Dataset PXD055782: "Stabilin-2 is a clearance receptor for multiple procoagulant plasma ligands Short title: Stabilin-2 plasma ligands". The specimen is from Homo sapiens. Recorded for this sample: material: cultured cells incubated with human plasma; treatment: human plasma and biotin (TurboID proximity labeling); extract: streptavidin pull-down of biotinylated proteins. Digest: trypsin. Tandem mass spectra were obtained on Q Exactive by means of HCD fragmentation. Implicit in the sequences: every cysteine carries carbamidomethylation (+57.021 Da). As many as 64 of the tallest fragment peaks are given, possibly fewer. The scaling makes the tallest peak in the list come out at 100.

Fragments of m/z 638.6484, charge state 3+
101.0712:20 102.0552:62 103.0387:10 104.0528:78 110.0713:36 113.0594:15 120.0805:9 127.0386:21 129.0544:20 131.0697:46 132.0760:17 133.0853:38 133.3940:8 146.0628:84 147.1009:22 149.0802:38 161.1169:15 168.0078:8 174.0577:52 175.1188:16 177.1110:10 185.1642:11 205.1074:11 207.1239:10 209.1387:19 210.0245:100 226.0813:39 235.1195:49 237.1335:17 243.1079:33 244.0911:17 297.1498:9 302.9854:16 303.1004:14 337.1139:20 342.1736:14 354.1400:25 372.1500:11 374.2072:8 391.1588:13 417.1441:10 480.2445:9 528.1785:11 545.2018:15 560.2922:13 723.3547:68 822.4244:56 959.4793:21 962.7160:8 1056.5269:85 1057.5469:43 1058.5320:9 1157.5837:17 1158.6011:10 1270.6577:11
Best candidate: [Acetyl]-MENQVLTPHVYWAQR - confident, 99%
Mods: acetylation on the N-terminus
Formula: C86H128N24O24S
Monoisotopic mass: 1912.9254 Da
Error: -1.1 ppm
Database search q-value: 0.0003
Measured neutral mass: 1912.923 Da
Order taken from the database: W12-Q14
Explained peaks: 175.1188 y(1)+, 560.2922 y(4)+, 723.3547 y(5)+, 822.4244 y(6)+, 959.4793 y(7)+, 480.2445 y(7)++, 1056.5269 y(8)+, 1157.5837 y(9)+, 1270.6577 y(10)+, 174.0577 b(1)+, 303.1004 b(2)+, 417.1441 b(3)+, 545.2018 b(4)+, 528.1785 b(4)-NH3+, 146.0628 a(1)+, 207.1239 int. PH-CO, 209.1387 int. HV-CO, 226.0813 int. EN-H2O, 235.1195 int. PH, 237.1335 int. HV, 243.1079 int. NQ, 244.0911 int. EN, 342.1736 int. NQV, 354.1400 int. ENQ-H2O, 372.1500 int. ENQ, 101.0712 imm Q, 102.0552 imm E, 104.0528 imm M, 110.0713 imm H